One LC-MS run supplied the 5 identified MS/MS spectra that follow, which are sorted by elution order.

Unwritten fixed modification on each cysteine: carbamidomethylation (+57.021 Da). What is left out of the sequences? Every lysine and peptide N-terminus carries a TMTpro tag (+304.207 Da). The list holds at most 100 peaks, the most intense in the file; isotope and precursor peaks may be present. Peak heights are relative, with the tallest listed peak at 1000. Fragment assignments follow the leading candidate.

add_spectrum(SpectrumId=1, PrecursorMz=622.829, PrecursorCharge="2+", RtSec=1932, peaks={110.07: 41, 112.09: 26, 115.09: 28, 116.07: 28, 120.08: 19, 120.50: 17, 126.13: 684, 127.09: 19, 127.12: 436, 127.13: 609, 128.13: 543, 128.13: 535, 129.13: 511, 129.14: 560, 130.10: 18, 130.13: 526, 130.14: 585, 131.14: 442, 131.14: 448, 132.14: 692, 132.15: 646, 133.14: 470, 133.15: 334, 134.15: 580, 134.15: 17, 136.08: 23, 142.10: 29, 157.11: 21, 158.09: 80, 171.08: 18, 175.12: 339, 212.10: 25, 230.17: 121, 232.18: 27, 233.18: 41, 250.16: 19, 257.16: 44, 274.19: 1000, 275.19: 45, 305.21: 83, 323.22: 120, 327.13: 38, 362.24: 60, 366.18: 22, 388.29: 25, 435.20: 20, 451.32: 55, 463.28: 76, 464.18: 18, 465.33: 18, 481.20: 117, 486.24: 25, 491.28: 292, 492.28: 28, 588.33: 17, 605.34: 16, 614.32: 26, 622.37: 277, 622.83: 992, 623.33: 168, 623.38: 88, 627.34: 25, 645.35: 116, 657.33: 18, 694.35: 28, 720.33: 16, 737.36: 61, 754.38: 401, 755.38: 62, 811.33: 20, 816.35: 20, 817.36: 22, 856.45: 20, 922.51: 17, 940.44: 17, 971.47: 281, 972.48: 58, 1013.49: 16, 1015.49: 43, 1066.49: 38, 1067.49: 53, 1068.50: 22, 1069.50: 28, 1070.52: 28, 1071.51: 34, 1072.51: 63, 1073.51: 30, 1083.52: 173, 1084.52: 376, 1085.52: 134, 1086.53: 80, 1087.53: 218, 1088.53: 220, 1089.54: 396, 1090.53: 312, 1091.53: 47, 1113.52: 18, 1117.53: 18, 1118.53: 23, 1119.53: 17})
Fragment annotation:
112.09,imm R-NH3
126.13,tag reporter
127.12,tag reporter
127.13,tag reporter
128.13,tag reporter
128.13,tag reporter
129.13,tag reporter
129.14,tag reporter
130.13,tag reporter
130.14,tag reporter
131.14,tag reporter
131.14,tag reporter
132.14,tag reporter
132.15,tag reporter
133.14,tag reporter
133.15,tag reporter
134.15,tag reporter
134.15,tag reporter
157.11,y1-H2O
158.09,y1-NH3
175.12,y1
212.10,int. PN
257.16,y2-NH3
274.19,y2
275.19,y2 M+1
305.21,whole tag
327.13,int. PND
362.24,b1
366.18,int. PGPN
463.28,a2
481.20,int. PGPND
491.28,b2
492.28,b2 M+1
588.33,b3
614.32,p-NH3²⁺
622.83,p²⁺
623.33,p²⁺ M+1
627.34,b4-H2O
645.35,b4
657.33,y6
737.36,y7-NH3
754.38,y7
755.38,y7 M+1
856.45,b6
971.47,b7
972.48,b7 M+1
Match: GEPGPNDVR
Reliability: 99%
Modifications: only the fixed ones
Monoisotopic mass: 1243.6482 Da
Cleavages seen: 7 of 8

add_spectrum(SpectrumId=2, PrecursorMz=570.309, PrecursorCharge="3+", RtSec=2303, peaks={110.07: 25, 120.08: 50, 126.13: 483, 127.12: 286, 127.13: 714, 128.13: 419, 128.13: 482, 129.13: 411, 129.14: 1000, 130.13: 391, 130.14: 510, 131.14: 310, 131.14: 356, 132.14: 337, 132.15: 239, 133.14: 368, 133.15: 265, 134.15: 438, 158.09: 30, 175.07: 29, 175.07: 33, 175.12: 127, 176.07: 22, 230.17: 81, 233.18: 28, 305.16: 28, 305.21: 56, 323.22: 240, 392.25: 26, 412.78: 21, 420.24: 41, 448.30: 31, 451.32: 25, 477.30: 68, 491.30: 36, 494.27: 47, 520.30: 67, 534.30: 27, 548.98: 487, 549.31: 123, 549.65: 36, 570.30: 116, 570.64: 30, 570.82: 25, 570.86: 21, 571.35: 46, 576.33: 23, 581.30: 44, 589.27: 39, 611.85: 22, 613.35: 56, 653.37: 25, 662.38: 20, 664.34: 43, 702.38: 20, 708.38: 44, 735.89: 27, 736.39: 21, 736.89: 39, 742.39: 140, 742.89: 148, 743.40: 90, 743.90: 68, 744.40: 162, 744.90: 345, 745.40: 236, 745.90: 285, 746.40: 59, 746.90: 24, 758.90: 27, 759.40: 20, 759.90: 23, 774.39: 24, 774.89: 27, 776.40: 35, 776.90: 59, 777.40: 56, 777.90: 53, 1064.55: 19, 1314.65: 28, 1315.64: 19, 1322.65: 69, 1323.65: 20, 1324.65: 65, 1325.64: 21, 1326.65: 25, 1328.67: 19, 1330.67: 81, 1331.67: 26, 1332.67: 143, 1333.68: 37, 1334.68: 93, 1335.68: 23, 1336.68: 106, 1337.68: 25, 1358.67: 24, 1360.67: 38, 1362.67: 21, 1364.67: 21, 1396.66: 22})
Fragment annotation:
120.08,imm F
126.13,tag reporter
127.12,tag reporter
127.13,tag reporter
128.13,tag reporter
128.13,tag reporter
129.13,tag reporter
129.14,tag reporter
130.13,tag reporter
130.14,tag reporter
131.14,tag reporter
131.14,tag reporter
132.14,tag reporter
132.15,tag reporter
133.14,tag reporter
133.15,tag reporter
134.15,tag reporter
158.09,y1-NH3
175.12,y1
305.16,y2-NH3
305.21,whole tag
392.25,a1
420.24,b1
491.30,b3²⁺
494.27,y4
548.98,p-CH4SO³⁺
549.31,p-CH4SO³⁺ M+1
549.65,p-CH4SO³⁺ M+2
581.30,y5
664.34,y6-CH4SO
758.90,b8-H2O²⁺
759.40,b8-H2O²⁺ M+1
759.90,b8-H2O²⁺ M+2
Match: DKEM[Oxidation]SATFR
Reliability: 90%
Modifications: oxidation on M4
Monoisotopic mass: 1707.9111 Da
Cleavages seen: 5 of 8

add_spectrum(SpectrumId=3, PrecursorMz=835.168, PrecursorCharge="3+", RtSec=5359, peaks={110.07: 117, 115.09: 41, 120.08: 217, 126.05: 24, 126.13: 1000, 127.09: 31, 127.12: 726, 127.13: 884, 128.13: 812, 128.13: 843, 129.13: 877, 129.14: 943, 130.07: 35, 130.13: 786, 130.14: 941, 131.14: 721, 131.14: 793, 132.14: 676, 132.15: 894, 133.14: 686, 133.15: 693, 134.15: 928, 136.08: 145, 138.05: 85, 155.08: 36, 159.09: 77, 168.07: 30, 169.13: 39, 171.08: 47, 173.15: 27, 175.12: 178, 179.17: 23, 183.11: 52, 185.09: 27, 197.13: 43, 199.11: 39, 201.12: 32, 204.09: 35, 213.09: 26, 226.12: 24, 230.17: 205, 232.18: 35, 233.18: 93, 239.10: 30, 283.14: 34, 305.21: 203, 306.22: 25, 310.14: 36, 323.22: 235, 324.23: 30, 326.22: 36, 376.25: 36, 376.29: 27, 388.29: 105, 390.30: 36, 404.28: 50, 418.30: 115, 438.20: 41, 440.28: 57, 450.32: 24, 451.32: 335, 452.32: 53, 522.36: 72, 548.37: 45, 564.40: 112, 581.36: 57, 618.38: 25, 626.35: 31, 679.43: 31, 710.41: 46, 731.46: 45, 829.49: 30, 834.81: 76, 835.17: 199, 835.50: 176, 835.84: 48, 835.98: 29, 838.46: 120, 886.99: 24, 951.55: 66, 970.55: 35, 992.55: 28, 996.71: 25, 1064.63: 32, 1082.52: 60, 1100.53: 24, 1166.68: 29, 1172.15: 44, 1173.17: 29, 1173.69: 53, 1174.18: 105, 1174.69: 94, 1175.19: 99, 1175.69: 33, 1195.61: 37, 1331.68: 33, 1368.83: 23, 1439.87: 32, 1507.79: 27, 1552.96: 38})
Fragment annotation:
126.13,tag reporter
127.12,tag reporter
127.13,tag reporter
128.13,tag reporter
128.13,tag reporter
129.13,tag reporter
129.14,tag reporter
130.13,tag reporter
130.14,tag reporter
131.14,tag reporter
131.14,tag reporter
132.14,tag reporter
132.15,tag reporter
133.14,tag reporter
133.15,tag reporter
134.15,tag reporter
136.08,imm Y
305.21,whole tag
306.22,whole tag M+1
390.30,a1
418.30,b1
451.32,y1
452.32,y1 M+1
564.40,y2
581.36,b2
710.41,b3
829.49,p-NH3³⁺
835.17,p³⁺
835.50,p³⁺ M+1
835.84,p³⁺ M+2
838.46,b4
951.55,b5
970.55,b11²⁺
996.71,y3
1064.63,b6
1368.83,y6
1439.87,y7
1507.79,b10
1552.96,y8
Match: LYEQILAENEKLK
Reliability: 99%
Modifications: only the fixed ones
Monoisotopic mass: 2502.4879 Da
Cleavages seen: 10 of 12

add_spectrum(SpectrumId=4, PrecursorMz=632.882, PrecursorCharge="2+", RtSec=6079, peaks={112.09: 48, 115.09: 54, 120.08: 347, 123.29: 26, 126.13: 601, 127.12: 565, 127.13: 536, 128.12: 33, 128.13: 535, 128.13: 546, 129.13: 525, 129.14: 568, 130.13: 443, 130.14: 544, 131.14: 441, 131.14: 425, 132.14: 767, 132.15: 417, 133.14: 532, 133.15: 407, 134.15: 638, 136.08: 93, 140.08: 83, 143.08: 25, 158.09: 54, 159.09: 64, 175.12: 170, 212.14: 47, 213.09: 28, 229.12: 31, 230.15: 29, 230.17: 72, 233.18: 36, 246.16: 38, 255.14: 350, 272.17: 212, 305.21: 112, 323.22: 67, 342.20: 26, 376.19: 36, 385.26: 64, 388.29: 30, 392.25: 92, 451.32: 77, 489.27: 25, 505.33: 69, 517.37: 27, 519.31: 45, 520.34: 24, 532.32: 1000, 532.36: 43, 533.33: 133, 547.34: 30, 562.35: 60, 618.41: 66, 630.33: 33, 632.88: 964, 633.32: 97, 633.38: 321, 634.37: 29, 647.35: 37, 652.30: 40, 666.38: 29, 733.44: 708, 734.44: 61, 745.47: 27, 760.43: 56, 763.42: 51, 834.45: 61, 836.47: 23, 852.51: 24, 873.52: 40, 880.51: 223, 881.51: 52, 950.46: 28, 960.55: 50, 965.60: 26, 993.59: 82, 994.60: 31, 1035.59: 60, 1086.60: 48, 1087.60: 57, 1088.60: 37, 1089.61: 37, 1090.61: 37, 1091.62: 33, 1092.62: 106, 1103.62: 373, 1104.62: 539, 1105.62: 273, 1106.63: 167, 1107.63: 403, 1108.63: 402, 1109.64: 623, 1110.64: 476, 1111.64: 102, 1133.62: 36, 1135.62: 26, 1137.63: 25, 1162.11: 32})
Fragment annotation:
112.09,imm R-NH3
120.08,imm F
126.13,tag reporter
127.12,tag reporter
127.13,tag reporter
128.12,tag reporter
128.13,tag reporter
128.13,tag reporter
129.13,tag reporter
129.14,tag reporter
130.13,tag reporter
130.14,tag reporter
131.14,tag reporter
131.14,tag reporter
132.14,tag reporter
132.15,tag reporter
133.14,tag reporter
133.15,tag reporter
134.15,tag reporter
158.09,y1-NH3
175.12,y1
229.12,int. LD
255.14,y2-NH3
272.17,y2
305.21,whole tag
342.20,int. LLD
376.19,int. LDF
385.26,y3
392.25,b1
489.27,int. LLDF
505.33,b2
532.32,y4
533.33,y4 M+1
618.41,b3
630.33,y5-NH3
632.88,p²⁺
633.38,p²⁺ M+1
647.35,y5
733.44,b4
734.44,b4 M+1
760.43,y6
852.51,a5
873.52,y7
880.51,b5
881.51,b5 M+1
965.60,a6
993.59,b6
994.60,b6 M+1
Match: SLLDFLPR
Reliability: 99%
Modifications: only the fixed ones
Monoisotopic mass: 1263.7512 Da
Cleavages seen: 7 of 7

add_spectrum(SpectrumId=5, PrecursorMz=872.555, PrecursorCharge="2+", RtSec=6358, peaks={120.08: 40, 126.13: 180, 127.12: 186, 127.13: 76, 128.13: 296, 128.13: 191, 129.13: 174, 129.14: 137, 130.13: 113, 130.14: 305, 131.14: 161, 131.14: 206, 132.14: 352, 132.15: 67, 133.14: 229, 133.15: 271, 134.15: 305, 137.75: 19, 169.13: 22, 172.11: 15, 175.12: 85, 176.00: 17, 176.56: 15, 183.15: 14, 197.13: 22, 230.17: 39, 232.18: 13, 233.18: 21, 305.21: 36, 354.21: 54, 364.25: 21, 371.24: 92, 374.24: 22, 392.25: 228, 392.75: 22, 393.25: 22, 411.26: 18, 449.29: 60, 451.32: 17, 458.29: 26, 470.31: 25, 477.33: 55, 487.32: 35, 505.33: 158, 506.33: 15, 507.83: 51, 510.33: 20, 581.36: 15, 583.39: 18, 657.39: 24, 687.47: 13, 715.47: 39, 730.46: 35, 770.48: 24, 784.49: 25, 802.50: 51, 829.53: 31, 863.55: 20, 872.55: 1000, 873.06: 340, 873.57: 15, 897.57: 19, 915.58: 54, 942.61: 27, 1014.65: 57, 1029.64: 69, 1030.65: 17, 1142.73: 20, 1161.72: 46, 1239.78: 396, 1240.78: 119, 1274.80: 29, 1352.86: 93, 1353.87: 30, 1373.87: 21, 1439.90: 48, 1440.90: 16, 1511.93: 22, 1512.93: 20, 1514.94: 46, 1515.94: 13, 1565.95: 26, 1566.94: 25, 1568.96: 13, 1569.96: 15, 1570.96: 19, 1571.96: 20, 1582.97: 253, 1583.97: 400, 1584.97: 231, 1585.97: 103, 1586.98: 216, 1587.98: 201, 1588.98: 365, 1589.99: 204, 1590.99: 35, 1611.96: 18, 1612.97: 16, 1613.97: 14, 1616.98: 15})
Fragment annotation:
120.08,imm F
126.13,tag reporter
127.12,tag reporter
127.13,tag reporter
128.13,tag reporter
128.13,tag reporter
129.13,tag reporter
129.14,tag reporter
130.13,tag reporter
130.14,tag reporter
131.14,tag reporter
131.14,tag reporter
132.14,tag reporter
132.15,tag reporter
133.14,tag reporter
133.15,tag reporter
134.15,tag reporter
169.13,int. VP-CO
175.12,y1
197.13,int. VP
305.21,whole tag
354.21,y3-NH3
364.25,a1
371.24,y3
392.25,b1
393.25,b1 M+1
411.26,int. LPIS
470.31,y4
477.33,a2
487.32,b2-H2O
505.33,b2
506.33,b2 M+1
510.33,int. PISLV
583.39,y5
657.39,int. PISLVF
687.47,a4
715.47,b4
730.46,y6
784.49,b5-H2O
802.50,b5
829.53,y7
863.55,p-H2O²⁺
872.55,p²⁺
873.06,p²⁺ M+1
897.57,b6-H2O
915.58,b6
942.61,y8
1014.65,b7
1029.64,y9
1030.65,y9 M+1
1142.73,y10
1161.72,b8
1239.78,y11
1240.78,y11 M+1
1274.80,b9
1352.86,y12
1353.87,y12 M+1
1373.87,b10
Match: SLPISLVFLVPVR
Reliability: 99%
Modifications: only the fixed ones
Monoisotopic mass: 1743.0983 Da
Cleavages seen: 11 of 12

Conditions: Species of origin: Homo sapiens. The proteins underwent trypsin digestion. Instrument: Orbitrap Exploris 480; fragmentation: HCD.